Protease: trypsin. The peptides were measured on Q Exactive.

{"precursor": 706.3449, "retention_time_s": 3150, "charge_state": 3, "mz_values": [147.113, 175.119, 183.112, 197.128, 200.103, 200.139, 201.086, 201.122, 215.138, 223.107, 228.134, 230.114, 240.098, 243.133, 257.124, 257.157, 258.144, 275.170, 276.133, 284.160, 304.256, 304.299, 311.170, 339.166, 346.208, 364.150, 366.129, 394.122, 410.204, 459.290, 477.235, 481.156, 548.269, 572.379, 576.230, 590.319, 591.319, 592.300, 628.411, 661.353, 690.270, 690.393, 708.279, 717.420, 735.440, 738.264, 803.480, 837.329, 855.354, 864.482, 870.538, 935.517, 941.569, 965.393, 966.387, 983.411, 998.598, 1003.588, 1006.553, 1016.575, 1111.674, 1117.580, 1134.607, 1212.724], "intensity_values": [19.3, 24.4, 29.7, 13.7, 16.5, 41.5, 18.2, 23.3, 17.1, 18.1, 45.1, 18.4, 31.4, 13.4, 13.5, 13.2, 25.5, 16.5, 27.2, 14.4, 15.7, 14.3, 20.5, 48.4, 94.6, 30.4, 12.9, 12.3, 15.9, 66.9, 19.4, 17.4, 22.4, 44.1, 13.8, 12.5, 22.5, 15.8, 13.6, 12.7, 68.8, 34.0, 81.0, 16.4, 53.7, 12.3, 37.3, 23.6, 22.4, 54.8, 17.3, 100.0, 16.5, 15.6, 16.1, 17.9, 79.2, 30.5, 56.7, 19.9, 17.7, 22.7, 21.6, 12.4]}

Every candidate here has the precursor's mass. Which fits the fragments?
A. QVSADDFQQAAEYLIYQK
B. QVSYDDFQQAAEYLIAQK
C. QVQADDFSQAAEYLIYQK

Candidate B: QVSYDDFQQAAEYLIAQK. The matched b and y ions number 3 for A, 14 for B and 3 for C.

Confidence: very high
Labelled peaks: y1 at 147.113, int(QA) at 200.103, a2 at 200.139, int(AE) at 201.086, b2 at 228.134, int(QQ) at 257.124, y2-17 at 258.144, y2 at 275.170, int(FQ) at 276.133, y3 at 346.208, int(AEY) at 364.150, int(SYD) at 366.129, int(YDD) at 394.122, y4 at 459.290, int(AEYL) at 477.235, int(SYDD) at 481.156, y5 at 572.379, b5-17 at 576.230, b6-18 at 690.270, b6 at 708.279, y6 at 735.440, b7-18 at 837.329, b7 at 855.354, y7 at 864.482, y8 at 935.517, b8-18 at 965.393, b8-17 at 966.387, b8 at 983.411, y9 at 1006.553, y10-17 at 1117.580, y10 at 1134.607